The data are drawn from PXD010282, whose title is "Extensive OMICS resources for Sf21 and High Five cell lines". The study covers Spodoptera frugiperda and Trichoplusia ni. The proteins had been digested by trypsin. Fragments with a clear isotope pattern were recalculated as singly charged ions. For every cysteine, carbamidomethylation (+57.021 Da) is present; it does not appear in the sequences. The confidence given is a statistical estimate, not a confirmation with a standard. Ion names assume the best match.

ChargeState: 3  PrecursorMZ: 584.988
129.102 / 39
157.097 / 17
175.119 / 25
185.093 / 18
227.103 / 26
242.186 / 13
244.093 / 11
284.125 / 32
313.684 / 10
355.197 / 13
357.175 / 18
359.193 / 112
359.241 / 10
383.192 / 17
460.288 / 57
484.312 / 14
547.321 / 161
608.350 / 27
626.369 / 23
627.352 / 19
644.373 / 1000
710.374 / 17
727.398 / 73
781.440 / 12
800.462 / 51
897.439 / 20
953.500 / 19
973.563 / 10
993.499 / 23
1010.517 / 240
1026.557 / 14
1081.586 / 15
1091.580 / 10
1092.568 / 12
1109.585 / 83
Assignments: 175.119 y1 +R; 359.241 y3 +AL; 460.288 y4 +T; 547.321 y5 +S; 644.373 y6 +P; 800.462 y8 +GV; 1026.557 y10 +PE; 242.186 b2 +IK; 484.312 b4 +LE; 727.398 b6 +NE; 953.500 b8 +PE; 1010.517 b9 +G; 1109.585 b10 +V; 626.369 y6-H2O; 627.352 y6-NH3; 313.684 y6-H2O^2; 710.374 b6-NH3; 355.197 b6-H2O^2; 993.499 b9-NH3; 1091.580 b10-H2O; 1092.568 b10-NH3; 1081.586 a10; 129.102 internal-GV-CO; 157.097 internal-GV; 185.093 internal-PS; 227.103 internal-EP; 244.093 internal-EN; 284.125 internal-PEG; 357.175 internal-LEN; 383.192 internal-PEGV
Sequences that fit:
  IKLENEPEGVPSTALR: very strong, 99%
Molecular formula: C76H129N21O26
Explained intensity: 92%
Bond coverage: 10 of 15
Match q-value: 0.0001
Source protein: cyclin-dependent kinase (LOC118270113, A0A2H1V8G8)
Taxon: Spodoptera frugiperda